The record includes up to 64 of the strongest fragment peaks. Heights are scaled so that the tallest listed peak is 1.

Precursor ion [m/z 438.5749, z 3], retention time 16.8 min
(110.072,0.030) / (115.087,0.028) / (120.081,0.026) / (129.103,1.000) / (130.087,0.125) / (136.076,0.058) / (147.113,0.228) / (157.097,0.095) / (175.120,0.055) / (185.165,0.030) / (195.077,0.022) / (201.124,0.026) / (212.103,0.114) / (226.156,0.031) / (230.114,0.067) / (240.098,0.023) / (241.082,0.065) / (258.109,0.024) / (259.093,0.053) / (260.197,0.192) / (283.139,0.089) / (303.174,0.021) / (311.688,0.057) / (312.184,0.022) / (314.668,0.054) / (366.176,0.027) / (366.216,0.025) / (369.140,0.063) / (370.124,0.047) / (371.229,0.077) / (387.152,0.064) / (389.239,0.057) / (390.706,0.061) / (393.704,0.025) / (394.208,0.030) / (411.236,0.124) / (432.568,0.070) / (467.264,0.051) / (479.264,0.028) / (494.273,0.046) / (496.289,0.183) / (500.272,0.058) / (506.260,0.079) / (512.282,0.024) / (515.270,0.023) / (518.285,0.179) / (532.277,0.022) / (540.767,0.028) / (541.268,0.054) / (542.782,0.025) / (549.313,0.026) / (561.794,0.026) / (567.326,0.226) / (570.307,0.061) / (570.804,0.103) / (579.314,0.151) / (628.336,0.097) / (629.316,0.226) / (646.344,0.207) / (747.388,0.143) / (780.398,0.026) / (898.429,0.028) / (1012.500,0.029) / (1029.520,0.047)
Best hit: GVKPNATQEELK, 0.99
Formula: C56H96N16O20
Error: +3.2 ppm
Explained intensity: 83%
Cleavages seen: 9 of 11
Protein match: DnaJ homolog subfamily A member 1 (DNAJA1, P31689)
Location: 12-23
Taxon: Homo sapiens
Precursor neutral mass: 1312.703 Da
Order not fixed by the main ion series: G1-V2, P4-N5
Peak assignments: 129.103 a2, 130.087 y1-NH3, 147.113 y1, 157.097 b2, 212.103 int PN, 226.156 int KP, 230.114 int TQ, 240.098 int QE-H2O, 241.082 int EE-H2O, 258.109 int QE, 259.093 int EE, 260.197 y2, 283.139 int PNA, 314.668 y5-H2O++, 369.140 int QEE-H2O, 371.229 y3-H2O, 387.152 int QEE, 389.239 y3, 411.236 int KPNA, 432.568 precursor-H2O+++, 479.264 b5-NH3, 496.289 b5, 500.272 y4-H2O, 506.260 y9-H2O++, 515.270 y9++, 518.285 y4, 549.313 b6-H2O, 567.326 b6, 570.307 y10-H2O++, 570.804 y10-NH3++, 579.314 y10++, 628.336 y5-H2O, 629.316 y5-NH3, 646.344 y5, 747.388 y6, 1012.500 y9-NH3, 1029.520 y9

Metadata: The sample was prepared from Homo sapiens. These are HCD spectra.